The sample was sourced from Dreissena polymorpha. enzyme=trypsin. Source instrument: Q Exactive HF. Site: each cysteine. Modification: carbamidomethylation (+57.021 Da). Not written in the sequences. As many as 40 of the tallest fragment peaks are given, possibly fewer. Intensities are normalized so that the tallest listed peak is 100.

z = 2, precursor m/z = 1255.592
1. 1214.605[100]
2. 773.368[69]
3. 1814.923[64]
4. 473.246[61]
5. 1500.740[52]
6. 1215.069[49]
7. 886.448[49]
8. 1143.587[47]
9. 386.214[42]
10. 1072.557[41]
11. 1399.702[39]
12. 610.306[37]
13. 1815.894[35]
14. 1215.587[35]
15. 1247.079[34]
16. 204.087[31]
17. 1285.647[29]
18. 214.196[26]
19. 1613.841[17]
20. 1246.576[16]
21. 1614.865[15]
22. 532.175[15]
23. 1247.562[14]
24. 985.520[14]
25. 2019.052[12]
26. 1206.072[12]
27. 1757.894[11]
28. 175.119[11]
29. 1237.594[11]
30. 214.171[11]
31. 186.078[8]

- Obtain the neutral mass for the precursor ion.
  From (m/z − 1.00728) × 2 we get 2509.169 Da.

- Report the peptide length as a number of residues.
  Length: 24 residues.

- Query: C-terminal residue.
  R, arginine.

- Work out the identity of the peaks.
  175.12 y1, 386.21 y3, 473.25 y4, 610.31 y5, 773.37 y6, 886.45 y7, 985.52 y8, 1072.56 y9, 1143.59 y10, 1285.65 y12, 1399.70 y13, 1500.74 y14, 1613.84 y15, 1757.89 y17, 1814.92 y18, 532.18 b5-17, 1246.58 prec-18^2, 1247.08 prec-17^2

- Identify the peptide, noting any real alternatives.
  QSM(+15.99)EGFGGSLTNAAASVIYHSPNR, very strong, 99%